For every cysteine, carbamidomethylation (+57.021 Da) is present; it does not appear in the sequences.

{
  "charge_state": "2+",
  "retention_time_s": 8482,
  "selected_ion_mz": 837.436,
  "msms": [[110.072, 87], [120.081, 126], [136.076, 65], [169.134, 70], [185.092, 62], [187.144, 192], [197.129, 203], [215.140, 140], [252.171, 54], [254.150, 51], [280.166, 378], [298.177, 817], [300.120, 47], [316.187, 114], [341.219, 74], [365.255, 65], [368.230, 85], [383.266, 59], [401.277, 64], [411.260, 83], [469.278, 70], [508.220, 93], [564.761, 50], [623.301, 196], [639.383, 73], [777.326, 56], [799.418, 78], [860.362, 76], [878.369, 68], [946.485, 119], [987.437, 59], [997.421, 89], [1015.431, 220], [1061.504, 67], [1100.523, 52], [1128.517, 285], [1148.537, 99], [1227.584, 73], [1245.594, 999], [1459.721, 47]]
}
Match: LTTLPSDFCGLTHLV
Certainty: secure, 99%
PTMs: only the fixed ones
Elemental formula: C75H120N18O23S
Calculated mass: 1672.8494 Da
Matched intensity: 66%
Backbone bonds with an ion: 10 of 14
From protein: Leucine-rich repeat-containing protein 59 (LRRC59, Q96AG4)
Protein positions: 51-65
Organism: Homo sapiens
Observed mass: 1672.857 Da
Order not fixed by the main ion series: L1-T2, G10-L11, H13-V15
Matched peaks: 110.072 -> imm H, 120.081 -> imm F, 185.092 -> int(PS), 187.144 -> a2, 197.129 -> b2-H2O, 215.140 -> b2, 298.177 -> b3-H2O, 300.120 -> int(PSD), 316.187 -> b3, 368.230 -> y3, 411.260 -> b4-H2O, 469.278 -> y4, 623.301 -> y11²⁺, 639.383 -> y6, 799.418 -> y7, 946.485 -> y8, 1061.504 -> y9, 1148.537 -> y10, 1227.584 -> y11-H2O, 1245.594 -> y11, 1459.721 -> y13

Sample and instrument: The sample derives from Homo sapiens. Sample conditions: material: stimulated saliva; extract: LysC and trypsin digest; method: nano-LC C18 reversed phase, Q Exactive HF, top12 DDA HCD. Fragmentation = HCD.